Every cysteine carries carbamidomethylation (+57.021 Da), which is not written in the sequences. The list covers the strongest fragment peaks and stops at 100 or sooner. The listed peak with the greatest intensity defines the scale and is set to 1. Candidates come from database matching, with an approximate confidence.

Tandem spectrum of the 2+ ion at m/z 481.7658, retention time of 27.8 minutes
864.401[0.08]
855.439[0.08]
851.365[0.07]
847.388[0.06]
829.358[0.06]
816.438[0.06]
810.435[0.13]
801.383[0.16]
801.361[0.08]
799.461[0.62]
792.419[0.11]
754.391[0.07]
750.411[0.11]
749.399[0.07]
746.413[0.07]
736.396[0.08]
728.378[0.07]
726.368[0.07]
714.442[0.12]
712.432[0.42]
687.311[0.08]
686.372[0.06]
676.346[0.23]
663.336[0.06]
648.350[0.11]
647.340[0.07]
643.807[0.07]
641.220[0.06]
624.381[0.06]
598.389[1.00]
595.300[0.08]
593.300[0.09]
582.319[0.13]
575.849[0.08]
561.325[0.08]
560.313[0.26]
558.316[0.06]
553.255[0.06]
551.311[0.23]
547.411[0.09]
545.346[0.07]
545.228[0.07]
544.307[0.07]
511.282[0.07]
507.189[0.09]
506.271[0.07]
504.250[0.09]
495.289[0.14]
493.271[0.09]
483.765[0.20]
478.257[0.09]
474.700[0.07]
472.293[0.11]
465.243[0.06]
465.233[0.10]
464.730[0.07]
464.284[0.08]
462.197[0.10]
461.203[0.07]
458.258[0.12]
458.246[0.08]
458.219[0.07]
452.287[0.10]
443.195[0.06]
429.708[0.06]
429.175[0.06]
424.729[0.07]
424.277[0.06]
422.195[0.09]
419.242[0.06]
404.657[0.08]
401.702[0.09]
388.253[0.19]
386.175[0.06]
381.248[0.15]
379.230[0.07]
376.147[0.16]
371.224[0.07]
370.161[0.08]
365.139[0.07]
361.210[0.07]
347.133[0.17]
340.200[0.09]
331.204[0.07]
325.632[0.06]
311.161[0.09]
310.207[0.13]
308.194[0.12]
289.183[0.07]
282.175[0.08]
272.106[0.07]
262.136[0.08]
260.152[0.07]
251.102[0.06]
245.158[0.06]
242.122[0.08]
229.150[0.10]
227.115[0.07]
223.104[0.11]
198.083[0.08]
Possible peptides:
1) YSNPLVAAK | very strong, 99%
PTMs: none
Elemental formula: C44H71N11O13
Calculated mass: 961.5233 Da
Bond coverage: 7 of 8
Taxon: Homo sapiens
Measured neutral mass: 961.517 Da
Explained peaks: 223.104 a2, 251.102 b2, 289.183 y3, 347.133 b3-18, 365.139 b3, 371.224 y4-17, 381.248 int(PLVA), 388.253 y4, 452.287 int(PLVAA), 462.197 b4, 598.389 y6, 712.432 y7, 799.461 y8, 816.438 b8

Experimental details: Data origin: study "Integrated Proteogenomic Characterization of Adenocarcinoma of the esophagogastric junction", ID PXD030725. The analysed material came from Homo sapiens. Sample details: material: esophagogastric junction tissue. The protein sample was treated with trypsin for digestion. Acquisition was done on autoflex.